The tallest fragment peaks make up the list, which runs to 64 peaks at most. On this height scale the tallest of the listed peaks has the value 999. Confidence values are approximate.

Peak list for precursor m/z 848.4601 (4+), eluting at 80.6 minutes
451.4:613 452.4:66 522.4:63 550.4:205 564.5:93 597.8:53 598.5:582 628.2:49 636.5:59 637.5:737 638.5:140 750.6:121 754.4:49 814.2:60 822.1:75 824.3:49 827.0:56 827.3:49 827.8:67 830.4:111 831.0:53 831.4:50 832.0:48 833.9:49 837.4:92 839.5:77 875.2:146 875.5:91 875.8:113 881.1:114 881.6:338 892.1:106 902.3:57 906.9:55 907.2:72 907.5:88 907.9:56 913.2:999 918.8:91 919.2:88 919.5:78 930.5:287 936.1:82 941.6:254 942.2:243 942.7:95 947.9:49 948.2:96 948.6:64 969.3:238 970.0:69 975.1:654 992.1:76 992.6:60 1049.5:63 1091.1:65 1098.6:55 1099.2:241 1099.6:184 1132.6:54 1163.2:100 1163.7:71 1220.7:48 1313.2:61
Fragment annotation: 451.4 -> y1, 550.4 -> y2, 637.5 -> y3, 750.6 -> y4, 597.8 -> y8^2, 1098.6 -> y17^2, 598.5 -> b5^2, 754.4 -> b8^2, 892.1 -> b10^2, 941.6 -> b11^2, 992.1 -> b12^2, 1163.2 -> b15^2, 1220.7 -> b16^2, 452.4 -> y1 M+1, 638.5 -> y3 M+1
Sequences that fit: {"[TMTpro]-TEIDK[TMTpro]PSQM[Oxidation]QVTDVQDNSISVK[TMTpro]": 0.99}
Elemental formula: C126[13C]21H247N31[15N]6O50S | Mass error: -1.7 ppm | Explained intensity: 34% | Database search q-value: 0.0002 | Protein: Fibronectin (FN1, P02751) | Location: 1631-1652 | Organism: Homo sapiens | Measured neutral mass: 3389.811 Da | Order taken from the database: T1-K5, P6-Q8, M9-Q10, D13-V14, N17-S18

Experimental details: The material is from Homo sapiens. Conditions of this sample: material: cultured cells; extract: OOPS interface (RNA-bound proteins); mixed conditions: mesothelioma patient-derived cell lines 7T, 8T, 13T and healthy primary control cells. Enzyme used for proteolysis: trypsin. MS2 spectra: CID, acquired on Orbitrap Fusion Lumos. Fragments were measured at unit resolution, so match them within 0.5 m/z.